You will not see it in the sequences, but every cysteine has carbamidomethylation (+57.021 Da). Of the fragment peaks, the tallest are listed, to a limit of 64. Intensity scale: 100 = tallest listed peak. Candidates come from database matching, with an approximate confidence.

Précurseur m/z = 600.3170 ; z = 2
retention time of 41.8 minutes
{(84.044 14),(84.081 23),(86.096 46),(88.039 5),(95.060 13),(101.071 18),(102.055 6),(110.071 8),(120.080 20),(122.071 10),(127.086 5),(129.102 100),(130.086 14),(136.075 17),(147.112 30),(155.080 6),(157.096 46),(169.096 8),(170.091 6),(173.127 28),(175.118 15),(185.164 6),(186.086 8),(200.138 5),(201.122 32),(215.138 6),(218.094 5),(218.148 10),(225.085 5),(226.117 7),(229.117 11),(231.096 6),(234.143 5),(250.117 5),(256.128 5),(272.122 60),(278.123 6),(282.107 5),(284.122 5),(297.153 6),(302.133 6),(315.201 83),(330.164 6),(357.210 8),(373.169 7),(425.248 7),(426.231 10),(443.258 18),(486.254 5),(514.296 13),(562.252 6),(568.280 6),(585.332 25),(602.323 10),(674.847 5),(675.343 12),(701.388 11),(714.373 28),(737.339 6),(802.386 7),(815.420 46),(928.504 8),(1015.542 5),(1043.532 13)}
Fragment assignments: 147.112 y1 +K | 218.148 y2 +A | 315.201 y3 +P | 443.258 y4 +Q | 514.296 y5 +A | 585.332 y6 +A | 714.373 y7 +E | 815.420 y8 +T | 928.504 y9 +L | 1043.532 y10 +D | 157.096 b2 +GV | 272.122 b3 +D | 486.254 b5 +LT | 130.086 y1-17 | 200.138 y2-18 | 201.122 y2-17 | 425.248 y4-18 | 426.231 y4-17 | 129.102 a2 | 169.096 internal PA | 215.138 internal LT | 226.117 internal QP | 229.117 internal DL | 231.096 internal TE | 284.122 internal TEA-18 | 297.153 internal AQP | 302.133 internal TEA | 330.164 internal DLT | 373.169 internal TEAA | 84.044 imm. E-18 | 84.081 imm. K-17 | 86.096 imm. L/I | 88.039 imm. D | 101.071 imm. Q | 102.055 imm. E
Call: GVDLTEAAQPAK
Reliability: 99%
Next best: none close
Mods: none | Molecular formula: C51H86N14O19 | Precursor error: +0.1 ppm | Explained intensity: 74% | Protein match: small monomeric GTPase (RAB5A, A0A671V0R9) | Neutral mass: 1198.619 Da | Order taken from the database: G1-V2

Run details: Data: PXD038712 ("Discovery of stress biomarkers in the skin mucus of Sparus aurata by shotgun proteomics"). The sample was taken from Sparus aurata. Conditions of this sample: material: skin mucus; treatment: hypoxia. Digestion: trypsin. Spectrometer: Q Exactive.